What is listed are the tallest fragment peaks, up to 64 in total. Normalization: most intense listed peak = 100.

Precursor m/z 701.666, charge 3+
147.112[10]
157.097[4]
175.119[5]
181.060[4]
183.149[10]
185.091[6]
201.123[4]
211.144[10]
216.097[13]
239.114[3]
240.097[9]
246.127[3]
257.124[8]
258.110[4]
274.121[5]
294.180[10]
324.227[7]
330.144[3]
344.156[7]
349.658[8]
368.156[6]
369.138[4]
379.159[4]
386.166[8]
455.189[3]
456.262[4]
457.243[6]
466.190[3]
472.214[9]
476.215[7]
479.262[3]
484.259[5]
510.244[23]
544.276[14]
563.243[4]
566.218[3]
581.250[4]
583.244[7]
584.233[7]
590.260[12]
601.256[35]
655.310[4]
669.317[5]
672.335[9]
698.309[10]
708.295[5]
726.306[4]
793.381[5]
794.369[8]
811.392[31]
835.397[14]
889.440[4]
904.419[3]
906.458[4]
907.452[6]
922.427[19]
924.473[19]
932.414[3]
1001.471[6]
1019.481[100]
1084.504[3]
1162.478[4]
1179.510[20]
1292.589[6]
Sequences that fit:
1) SQQQEPLLC[Carbamidomethyl]PSYQSYFK | secure, 99%
Modifications: carbamidomethylation on C9; Formula: C94H139N23O30S; Calculated monoisotopic mass: 2101.9779 Da; Explained intensity: 90%; Bond coverage: 15 of 16; Neutral mass: 2101.976 Da
Labelled peaks: y1+ (147.112), y2+ (294.180), y3+ (457.243), y4+ (544.276), y5+ (672.335), y6+ (835.397), y7+ (922.427), y8+ (1019.481), y8++ (510.244), y9+ (1179.510), y9++ (590.260), y10+ (1292.589), b2+ (216.097), b3+ (344.156), b4+ (472.214), b5+ (601.256), b6+ (698.309), b7+ (811.392), b8+ (924.473), b9+ (1084.504), y5-NH3+ (655.310), y7-H2O+ (904.419), y8-H2O+ (1001.471), y9-NH3+ (1162.478), y9-H2O++ (581.250), b4-NH3+ (455.189), b5-H2O+ (583.244), b5-NH3+ (584.233), b7-H2O+ (793.381), b7-NH3+ (794.369), b8-H2O+ (906.458), b8-NH3+ (907.452), internal-PS-CO (157.097), internal-PL-CO (183.149), internal-PS (185.091), internal-PL (211.144), internal-QE-H2O (240.097), internal-LC[Carbamidomethyl]-CO (246.127), internal-QQ (257.124), internal-QE (258.110), internal-LC[Carbamidomethyl] (274.121), internal-PLL (324.227), internal-QQE-H2O (368.156), internal-SYQ (379.159), internal-QQE (386.166), internal-SYQS (466.190), internal-PSYQ (476.215), internal-PLLC[Carbamidomethyl] (484.259), internal-PSYQS (563.243), internal-PSYQSY (726.306)

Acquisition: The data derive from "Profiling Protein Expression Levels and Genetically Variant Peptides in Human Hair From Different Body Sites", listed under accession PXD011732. The sample derives from Homo sapiens. The peptides come from proteins digested with trypsin. Tandem mass spectra were obtained on Q Exactive by means of HCD fragmentation.